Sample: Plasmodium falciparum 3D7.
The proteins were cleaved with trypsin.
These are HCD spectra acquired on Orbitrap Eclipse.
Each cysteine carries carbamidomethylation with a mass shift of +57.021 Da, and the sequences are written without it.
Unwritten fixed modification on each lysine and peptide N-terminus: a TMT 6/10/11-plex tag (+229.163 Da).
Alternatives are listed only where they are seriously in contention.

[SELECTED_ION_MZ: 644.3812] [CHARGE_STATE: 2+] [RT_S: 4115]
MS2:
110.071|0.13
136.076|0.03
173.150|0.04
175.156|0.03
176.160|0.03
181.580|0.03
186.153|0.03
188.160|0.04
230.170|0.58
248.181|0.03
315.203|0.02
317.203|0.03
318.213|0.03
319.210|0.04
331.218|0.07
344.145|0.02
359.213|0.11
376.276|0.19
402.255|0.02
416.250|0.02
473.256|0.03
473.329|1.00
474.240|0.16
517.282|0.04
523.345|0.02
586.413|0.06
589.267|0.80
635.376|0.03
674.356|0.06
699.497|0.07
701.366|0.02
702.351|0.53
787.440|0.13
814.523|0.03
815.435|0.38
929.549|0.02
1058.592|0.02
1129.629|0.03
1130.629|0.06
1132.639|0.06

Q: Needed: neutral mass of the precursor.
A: Computed: 1286.748 Da. Method: (m/z − 1.00728) × 2.

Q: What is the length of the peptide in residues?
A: A total of 7 residues.

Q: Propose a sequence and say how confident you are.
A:
- EDDLIPK | 0.99

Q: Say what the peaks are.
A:
- 473.33: y2
- 589.27: b3
- 230.17: tag ion
- 702.35: b4
- 815.44: b5
- 376.28: y1
- 474.24: b2
- 787.44: a5
- 359.21: b1
- 331.22: a1
- 699.50: y4
- 586.41: y3
- 674.36: a4
- 814.52: y5
- 635.38: prec-H2O++
- 929.55: y6
- 344.15: internal DDL

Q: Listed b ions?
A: b1, b2, b3, b4 and b5.

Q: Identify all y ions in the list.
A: y1, y2, y3, y4, y5 and y6.